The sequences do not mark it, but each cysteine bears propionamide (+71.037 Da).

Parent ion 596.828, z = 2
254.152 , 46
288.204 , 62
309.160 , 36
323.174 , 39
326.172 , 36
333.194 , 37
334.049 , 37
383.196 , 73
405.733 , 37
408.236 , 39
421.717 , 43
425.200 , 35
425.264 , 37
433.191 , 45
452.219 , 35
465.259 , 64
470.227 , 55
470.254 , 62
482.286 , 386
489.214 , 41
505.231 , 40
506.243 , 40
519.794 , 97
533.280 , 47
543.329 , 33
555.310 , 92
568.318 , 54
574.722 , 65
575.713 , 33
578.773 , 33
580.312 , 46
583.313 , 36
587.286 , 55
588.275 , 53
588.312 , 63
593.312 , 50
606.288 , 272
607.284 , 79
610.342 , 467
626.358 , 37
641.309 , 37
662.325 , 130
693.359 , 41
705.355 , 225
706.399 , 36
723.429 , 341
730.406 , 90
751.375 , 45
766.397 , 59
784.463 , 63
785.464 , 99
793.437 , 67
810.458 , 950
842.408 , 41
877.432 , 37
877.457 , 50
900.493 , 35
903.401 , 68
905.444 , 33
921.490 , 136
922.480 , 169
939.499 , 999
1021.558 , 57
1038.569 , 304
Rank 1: GPVESLQGHLR
P(correct): 0.99
Next best: none
Elemental formula: C51H85N17O16; Calculated mass: 1191.6360 Da; Matched intensity: 70%; Cleavages seen: 9 of 10; From protein: Lethal(2) giant larvae protein homolog 1 (LLGL1, Q15334); Protein positions: 196-206; Taxon: Homo sapiens; Measured neutral mass: 1191.641 Da; Specificity: one end was not made by the enzyme
Peaks accounted for:
254.152 , 46 = b3
288.204 , 62 = y2
309.160 , 36 = unknown
323.174 , 39 = unknown
326.172 , 36 = int PVE
333.194 , 37 = unknown
334.049 , 37 = unknown
383.196 , 73 = b4
405.733 , 37 = y7++
408.236 , 39 = y3-NH3
421.717 , 43 = unknown
425.200 , 35 = unknown
425.264 , 37 = y3
433.191 , 45 = unknown
452.219 , 35 = b5-H2O
465.259 , 64 = y4-NH3
470.227 , 55 = b5
470.254 , 62 = y8++
482.286 , 386 = y4
489.214 , 41 = unknown
505.231 , 40 = unknown
506.243 , 40 = unknown
519.794 , 97 = y9++
533.280 , 47 = unknown
543.329 , 33 = unknown
555.310 , 92 = unknown
568.318 , 54 = y10++
574.722 , 65 = unknown
575.713 , 33 = unknown
578.773 , 33 = unknown
580.312 , 46 = unknown
583.313 , 36 = b6
587.286 , 55 = unknown
588.275 , 53 = unknown
588.312 , 63 = parent-NH3++
593.312 , 50 = y5-NH3
606.288 , 272 = unknown
607.284 , 79 = unknown
610.342 , 467 = y5
626.358 , 37 = unknown
641.309 , 37 = unknown
662.325 , 130 = unknown
693.359 , 41 = b7-H2O
705.355 , 225 = unknown
706.399 , 36 = y6-NH3
723.429 , 341 = y6
730.406 , 90 = unknown
751.375 , 45 = b8-NH3
766.397 , 59 = unknown
784.463 , 63 = unknown
785.464 , 99 = unknown
793.437 , 67 = y7-NH3
810.458 , 950 = y7
842.408 , 41 = unknown
877.432 , 37 = unknown
877.457 , 50 = a9
900.493 , 35 = unknown
903.401 , 68 = unknown
905.444 , 33 = b9
921.490 , 136 = y8-H2O
922.480 , 169 = y8-NH3
939.499 , 999 = y8
1021.558 , 57 = y9-NH3
1038.569 , 304 = y9

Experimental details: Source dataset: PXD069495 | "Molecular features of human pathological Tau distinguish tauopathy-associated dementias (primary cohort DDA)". The sample originates from Homo sapiens. Conditions of this sample: material: cerebral cortex; clinical group: chronic traumatic encephalopathy; extract: sarkosyl-insoluble fraction. The digest was prepared with trypsin. What were the spectra measured on? timsTOF Pro.